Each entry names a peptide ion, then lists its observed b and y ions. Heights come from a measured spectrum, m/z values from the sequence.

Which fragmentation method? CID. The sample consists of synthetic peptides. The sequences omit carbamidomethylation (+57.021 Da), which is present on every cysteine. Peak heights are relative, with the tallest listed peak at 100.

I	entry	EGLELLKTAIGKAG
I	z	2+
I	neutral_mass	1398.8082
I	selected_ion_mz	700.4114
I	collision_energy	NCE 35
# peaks
275.171 <4> y3 / 300.155 <6> b3 / 332.193 <15> y4 / 429.198 <6> b4 / 445.277 <8> y5
478.277 <3> b9++ / 486.316 <3> y10++ / 516.314 <5> y6 / 534.819 <1> b10++ / 542.282 <20> b5
550.837 <9> y11++ / 607.379 <10> y12++ / 617.362 <18> y7 / 627.377 <11> b12++ / 635.890 <21> y13++
655.366 <18> b6 / 662.895 <100> b13++ / 745.457 <33> y8 / 783.461 <18> b7 / 858.541 <28> y9
884.509 <6> b8 / 955.546 <17> b9 / 971.625 <16> y10 / 1068.630 <40> b10 / 1100.667 <7> y11
1125.651 <13> b11 / 1253.746 <2> b12

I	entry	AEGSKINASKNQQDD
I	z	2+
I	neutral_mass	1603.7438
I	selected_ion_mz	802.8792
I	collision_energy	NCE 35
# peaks
350.685 <3> b7++ / 377.130 <2> y3 / 386.203 <5> b8++ / 473.235 <5> b5 / 493.767 <2> b10++
505.189 <4> y4 / 550.788 <3> b11++ / 586.320 <19> b6 / 614.818 <7> b12++ / 619.232 <10> y5
674.329 <7> y12++ / 678.847 <16> b13++ / 700.362 <12> b7 / 702.839 <61> y13++ / 736.360 <100> b14++
747.327 <9> y6 / 767.361 <3> y14++ / 771.400 <26> b8 / 834.359 <18> y7 / 858.432 <5> b9
905.396 <15> y8 / 986.527 <18> b10 / 1019.439 <37> y9 / 1100.569 <4> b11 / 1132.523 <12> y10
1228.628 <7> b12

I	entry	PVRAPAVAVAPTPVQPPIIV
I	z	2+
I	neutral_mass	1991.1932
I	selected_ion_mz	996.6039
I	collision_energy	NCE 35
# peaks
424.267 <2> b4 / 441.307 <2> y4 / 538.360 <79> y5 / 592.357 <2> b6 / 663.898 <3> b14++
666.419 <6> y6 / 691.425 <12> b7 / 727.928 <5> b15++ / 762.462 <11> b8 / 776.454 <7> b16++
824.980 <18> b17++ / 861.531 <48> b9 / 862.540 <48> y8 / 881.522 <54> b18++ / 898.543 <3> y18++
932.568 <65> b10 / 938.064 <100> b19++ / 948.077 <7> y19++ / 963.587 <3> y9 / 1029.620 <3> b11
1060.640 <33> y10 / 1130.668 <25> b12 / 1131.677 <51> y11 / 1230.746 <4> y12 / 1301.783 <7> y13
1326.789 <32> b14 / 1454.848 <93> b15 / 1568.941 <1> y16 / 1639.978 <2> y17 / 1762.037 <2> b18

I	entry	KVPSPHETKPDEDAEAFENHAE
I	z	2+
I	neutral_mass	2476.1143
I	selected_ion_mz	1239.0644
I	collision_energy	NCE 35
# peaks
470.199 <13> y4 / 599.242 <17> y5 / 631.252 <9> y11++ / 646.367 <17> b6 / 730.854 <9> b13++
746.310 <17> y6 / 775.410 <22> b7 / 801.339 <9> y14++ / 817.348 <35> y7 / 876.457 <13> b8
916.384 <9> y16++ / 939.947 <4> b17++ / 946.390 <13> y8 / 1004.552 <70> b9 / 1017.427 <100> y9
1061.490 <9> b19++ / 1132.454 <22> y10 / 1175.017 <96> y21++ / 1216.632 <57> b11 / 1261.497 <35> y11
1345.675 <13> b12 / 1460.702 <48> b13 / 1473.576 <65> y13 / 1531.739 <4> b14 / 1601.671 <9> y14
1660.781 <17> b15 / 1702.719 <13> y15 / 1731.818 <9> b16 / 1878.887 <4> b17

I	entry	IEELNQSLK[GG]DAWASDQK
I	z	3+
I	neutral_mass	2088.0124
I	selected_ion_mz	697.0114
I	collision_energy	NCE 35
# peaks
239.119 <1> y4++ / 243.134 <22> b2 / 275.171 <12> y2 / 367.677 <3> y6++ / 372.177 <14> b3
390.198 <8> y3 / 403.196 <1> y7++ / 460.709 <3> y8++ / 477.230 <25> y4 / 485.261 <10> b4
548.267 <50> y5 / 581.778 <34> y9++ / 585.312 <7> b9++ / 599.304 <7> b5 / 638.320 <13> y10++
642.825 <13> b10++ / 678.344 <16> b11++ / 681.836 <21> y11++ / 727.362 <11> b6 / 734.347 <57> y6
745.865 <7> y12++ / 771.383 <14> b12++ / 802.887 <26> y13++ / 805.384 <16> y7 / 806.902 <13> b13++
814.394 <7> b7 / 850.418 <11> b14++ / 859.429 <44> y14++ / 907.931 <13> b15++ / 920.411 <24> y8
923.950 <100> y15++ / 927.478 <13> b8 / 971.961 <4> b16++ / 988.471 <47> y16++ / 1162.549 <3> y9
1169.616 <2> b9 / 1355.680 <3> b11 / 1362.665 <1> y11